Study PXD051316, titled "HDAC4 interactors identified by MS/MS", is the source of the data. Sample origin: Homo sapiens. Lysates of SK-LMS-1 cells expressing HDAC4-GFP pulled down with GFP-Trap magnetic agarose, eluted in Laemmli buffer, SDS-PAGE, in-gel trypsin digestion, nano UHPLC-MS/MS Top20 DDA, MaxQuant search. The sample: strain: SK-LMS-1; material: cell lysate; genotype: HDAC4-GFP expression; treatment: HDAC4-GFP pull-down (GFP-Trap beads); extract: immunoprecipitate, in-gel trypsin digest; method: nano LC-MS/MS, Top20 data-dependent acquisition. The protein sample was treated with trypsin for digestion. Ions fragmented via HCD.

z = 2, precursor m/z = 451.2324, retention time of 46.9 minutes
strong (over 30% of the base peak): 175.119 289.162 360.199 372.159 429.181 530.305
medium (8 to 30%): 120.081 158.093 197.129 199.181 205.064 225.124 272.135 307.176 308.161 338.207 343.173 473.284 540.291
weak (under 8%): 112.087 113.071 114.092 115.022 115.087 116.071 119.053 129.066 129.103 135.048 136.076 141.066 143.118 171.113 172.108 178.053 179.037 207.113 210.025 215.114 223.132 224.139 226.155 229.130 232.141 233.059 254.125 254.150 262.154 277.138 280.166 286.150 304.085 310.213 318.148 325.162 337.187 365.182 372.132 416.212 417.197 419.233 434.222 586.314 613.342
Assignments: 175.119 is y1 +R, 232.141 is y2 +G, 289.162 is y3 +G, 360.199 is y4 +A, 473.284 is y5 +L, 530.305 is y6 +G, 225.124 is b2 +[Gln->pyro-Glu]-QL, 372.159 is b3 +M[Oxidation], 429.181 is b4 +G, 158.093 is y1-NH3, 215.114 is y2-NH3, 272.135 is y3-NH3, 343.173 is y4-NH3, 613.342 is y7-CH4SO, 207.113 is b2-H2O, 308.161 is b3-CH4SO, 365.182 is b4-CH4SO, 197.129 is a2, 419.233 is parent-CH4SO++, 129.066 is AG internal, 143.118 is GL-CO internal, 171.113 is GL internal, 205.064 is M[Oxidation]G internal, 318.148 is LM[Oxidation]G internal, 112.087 is immonium R-NH3
Candidates, best first:
1) [Gln->pyro-Glu]-QLM[Oxidation]GLAGGR, probability 0.99
Theoretical neutral mass: 900.4487 Da
Precursor error: +1.7 ppm
Share of listed intensity explained: 73%
Bond coverage: 7 of 8
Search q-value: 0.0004
Species: Homo sapiens
Observed mass: 900.450 Da
Order taken from the database: Q1-L2